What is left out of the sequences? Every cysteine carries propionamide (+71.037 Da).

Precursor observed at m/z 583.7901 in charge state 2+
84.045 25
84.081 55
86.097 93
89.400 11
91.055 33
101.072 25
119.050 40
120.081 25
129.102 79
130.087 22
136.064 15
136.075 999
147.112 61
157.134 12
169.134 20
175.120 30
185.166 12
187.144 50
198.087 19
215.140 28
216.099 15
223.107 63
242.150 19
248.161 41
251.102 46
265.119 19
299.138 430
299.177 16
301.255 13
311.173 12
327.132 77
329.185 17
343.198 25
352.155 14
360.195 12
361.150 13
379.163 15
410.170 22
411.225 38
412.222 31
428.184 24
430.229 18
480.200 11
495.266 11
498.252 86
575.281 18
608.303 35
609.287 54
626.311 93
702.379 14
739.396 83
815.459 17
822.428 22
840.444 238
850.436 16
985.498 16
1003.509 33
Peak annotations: y1 +K (147.112) | y2 +T (248.161) | y3 +Y (411.225) | y4 +S (498.252) | y5 +Q (626.311) | y6 +I (739.396) | y7 +T (840.444) | y8 +Y (1003.509) | b2 +YY (327.132) | b3 +T (428.184) | y1-18 (129.102) | y1-17 (130.087) | y5-18 (608.303) | y5-17 (609.287) | y7-18 (822.428) | y8-18 (985.498) | b3-18 (410.170) | a2 (299.138) | parent-17^2 (575.281) | int. TI-28 (187.144) | int. QS-18 (198.087) | int. TI (215.140) | int. QS (216.099) | int. SY-28 (223.107) | int. IQ (242.150) | int. SY (251.102) | int. YT (265.119) | int. TIQ (343.198) | int. QSY-18 (361.150) | int. QSY (379.163) | int. TIQS (430.229) | Q-17 immonium (84.045) | K-17 immonium (84.081) | L/I immonium (86.097) | Q immonium (101.072) | Y immonium (136.075)
First choice: YYTIQSYTK [99%]
Chemical formula: C55H79N11O17
Mass error: +0.1 ppm
Bond coverage: 8 of 8

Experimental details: The study isolates and characterises a virophage (PgVV-14T) that co-infects the alga Phaeocystis globosa together with the giant virus PgV-14T. Proteomics was done on purified viral particles, a virophage-only lysate, and infected versus control cells at early, middle and late infection (4, 6 and 8 h). The digest was prepared with trypsin. How were the ions fragmented? By HCD.